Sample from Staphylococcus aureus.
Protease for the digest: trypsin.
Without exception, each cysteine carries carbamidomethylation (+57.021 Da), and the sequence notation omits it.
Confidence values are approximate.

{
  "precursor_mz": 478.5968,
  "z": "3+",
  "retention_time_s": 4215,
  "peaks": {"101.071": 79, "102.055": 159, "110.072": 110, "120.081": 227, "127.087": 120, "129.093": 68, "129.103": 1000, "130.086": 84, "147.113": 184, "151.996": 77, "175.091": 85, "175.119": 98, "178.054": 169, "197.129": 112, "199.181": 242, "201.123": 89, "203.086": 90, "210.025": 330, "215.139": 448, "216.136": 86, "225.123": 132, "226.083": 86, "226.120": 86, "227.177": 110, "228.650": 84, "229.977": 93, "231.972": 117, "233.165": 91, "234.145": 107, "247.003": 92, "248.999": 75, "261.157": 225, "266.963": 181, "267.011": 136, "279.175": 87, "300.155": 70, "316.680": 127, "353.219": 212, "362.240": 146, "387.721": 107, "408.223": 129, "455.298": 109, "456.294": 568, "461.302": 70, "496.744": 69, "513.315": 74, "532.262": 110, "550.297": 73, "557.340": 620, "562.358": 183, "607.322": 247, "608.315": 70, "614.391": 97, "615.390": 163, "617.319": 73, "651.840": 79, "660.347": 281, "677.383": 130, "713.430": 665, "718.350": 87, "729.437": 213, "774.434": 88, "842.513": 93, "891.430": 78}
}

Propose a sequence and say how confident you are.
LFRNEPDTVKSK, very high

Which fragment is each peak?
y1 (147.113); y2 (234.145); y3 (362.240); y4 (461.302); y5 (562.358); y6 (677.383); y7 (774.434); y7^2 (387.721); b2 (261.157); b5 (660.347); y1-H2O (129.103); y1-NH3 (130.086); y2-H2O (216.136); y11-H2O^2 (651.840); a2 (233.165); immonium E (102.055); immonium F (120.081)

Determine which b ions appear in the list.
b2 and b5.

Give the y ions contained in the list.
y1, y2, y3, y4, y5, y6 and y7.

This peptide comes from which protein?
Serine--tRNA ligase (serS, P61083), residues 6 to 17.

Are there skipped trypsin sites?
2 missed: after R3 and K10.